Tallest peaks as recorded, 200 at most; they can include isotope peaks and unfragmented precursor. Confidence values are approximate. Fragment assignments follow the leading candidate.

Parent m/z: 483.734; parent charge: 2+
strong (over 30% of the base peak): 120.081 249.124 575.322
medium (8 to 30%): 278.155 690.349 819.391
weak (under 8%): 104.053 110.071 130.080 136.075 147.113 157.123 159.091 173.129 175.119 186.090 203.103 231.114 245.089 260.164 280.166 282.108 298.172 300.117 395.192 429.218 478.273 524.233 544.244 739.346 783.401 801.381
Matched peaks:
147.113  y1
278.155  y2
478.273  y4
575.322  y5
690.349  y6
819.391  y7
801.381  y7-18
249.124  a2
282.108  int DPS-18
300.117  int DPS
429.218  int PSLM
104.053  imm. M
120.081  imm. F
ID: FEDPSLMK [probable]
Modifications: none
Chemical formula: C43H67N9O14S
Monoisotopic mass: 965.4528 Da
Share of listed intensity explained: 81%
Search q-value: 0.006
Order taken from the database: S5-L6

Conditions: Proteolysis: trypsin.